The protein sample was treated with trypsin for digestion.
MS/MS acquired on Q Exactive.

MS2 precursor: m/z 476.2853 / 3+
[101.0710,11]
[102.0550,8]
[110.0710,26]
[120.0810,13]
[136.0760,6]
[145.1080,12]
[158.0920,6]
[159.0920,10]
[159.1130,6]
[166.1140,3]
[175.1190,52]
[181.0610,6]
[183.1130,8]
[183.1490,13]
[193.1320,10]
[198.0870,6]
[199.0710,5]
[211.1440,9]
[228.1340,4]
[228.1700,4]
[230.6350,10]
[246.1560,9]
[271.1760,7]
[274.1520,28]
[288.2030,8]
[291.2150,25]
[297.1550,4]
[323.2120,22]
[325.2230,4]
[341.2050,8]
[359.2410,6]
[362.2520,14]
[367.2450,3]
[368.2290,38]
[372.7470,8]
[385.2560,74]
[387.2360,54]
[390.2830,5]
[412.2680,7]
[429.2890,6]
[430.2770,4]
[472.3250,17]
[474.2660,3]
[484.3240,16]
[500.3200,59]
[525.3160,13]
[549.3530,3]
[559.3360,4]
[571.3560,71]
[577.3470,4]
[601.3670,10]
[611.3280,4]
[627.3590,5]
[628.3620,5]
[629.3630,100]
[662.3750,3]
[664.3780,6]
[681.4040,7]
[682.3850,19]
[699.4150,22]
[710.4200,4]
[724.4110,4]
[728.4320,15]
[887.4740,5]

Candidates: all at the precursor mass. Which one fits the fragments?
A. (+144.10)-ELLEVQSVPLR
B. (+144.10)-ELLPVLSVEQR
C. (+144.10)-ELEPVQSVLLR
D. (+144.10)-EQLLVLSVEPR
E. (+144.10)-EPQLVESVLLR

(+144.10)-ELLEVQSVPLR, listed as A.

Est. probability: 0.99
Peak identities:
ion	m/z
immonium Q	101.0710
immonium E	102.0550
whole tag	145.1080
y1-NH3	158.0920
y1	175.1190
internal PL-CO	183.1490
y3++	193.1320
internal PL	211.1440
internal VQ	228.1340
a1	246.1560
y2-NH3	271.1760
b1	274.1520
y2	288.2030
y6-H2O++	341.2050
a2	359.2410
y3-H2O	367.2450
y3-NH3	368.2290
y3	385.2560
b2	387.2360
a3	472.3250
y4	484.3240
b3	500.3200
y5	571.3560
y10++	577.3470
a4	601.3670
b4	629.3630
y6-H2O	681.4040
y6-NH3	682.3850
y6	699.4150
b5-H2O	710.4200
b5	728.4320